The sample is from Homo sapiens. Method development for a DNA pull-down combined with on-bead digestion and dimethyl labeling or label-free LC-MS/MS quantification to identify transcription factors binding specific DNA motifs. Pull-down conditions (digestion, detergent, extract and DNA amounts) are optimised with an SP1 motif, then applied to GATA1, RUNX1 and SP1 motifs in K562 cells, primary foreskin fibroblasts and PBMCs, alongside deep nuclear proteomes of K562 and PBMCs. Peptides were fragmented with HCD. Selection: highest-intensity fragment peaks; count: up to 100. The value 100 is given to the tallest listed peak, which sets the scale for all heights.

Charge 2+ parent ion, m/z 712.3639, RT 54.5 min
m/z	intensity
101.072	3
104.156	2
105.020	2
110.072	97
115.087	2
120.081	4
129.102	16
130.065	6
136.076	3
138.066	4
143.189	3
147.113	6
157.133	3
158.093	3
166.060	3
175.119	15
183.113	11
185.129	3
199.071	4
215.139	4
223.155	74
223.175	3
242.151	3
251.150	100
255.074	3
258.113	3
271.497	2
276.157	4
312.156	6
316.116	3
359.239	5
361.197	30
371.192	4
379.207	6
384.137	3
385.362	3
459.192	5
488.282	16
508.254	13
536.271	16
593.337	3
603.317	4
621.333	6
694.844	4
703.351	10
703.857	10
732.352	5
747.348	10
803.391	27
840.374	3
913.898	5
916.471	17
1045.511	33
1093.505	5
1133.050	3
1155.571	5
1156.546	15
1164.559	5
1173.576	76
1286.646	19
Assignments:
m/z 175.119: y1 +R
m/z 359.239: y3 +LA
m/z 488.282: y4 +E
m/z 603.317: y5 +D
m/z 732.352: y6 +E
m/z 803.391: y7 +A
m/z 916.471: y8 +I
m/z 1045.511: y9 +E
m/z 1173.576: y10 +Q
m/z 1286.646: y11 +L
m/z 251.150: b2 +HL
m/z 379.207: b3 +Q
m/z 508.254: b4 +E
m/z 621.333: b5 +I
m/z 158.093: y1-NH3
m/z 1155.571: y10-H2O
m/z 1156.546: y10-NH3
m/z 361.197: b3-H2O
m/z 223.155: a2
m/z 593.337: a5
m/z 703.351: parent-H2O++
m/z 703.857: parent-NH3++
m/z 157.133: internal-IA-CO
m/z 185.129: internal-IA
m/z 242.151: internal-LQ
m/z 316.116: internal-AED
m/z 371.192: internal-LQE
m/z 101.072: immonium Q
m/z 110.072: immonium H
Putative peptide: HLQEIAEDELAR
Assignment confidence: 99%
Other contenders: none
Monoisotopic mass: 1422.7103 Da; Error: +2.1 ppm; Explained intensity: 80%; Bond coverage: 10 of 11; Source protein: Zinc finger protein 512B (ZNF512B, Q96KM6); Protein's organism: Homo sapiens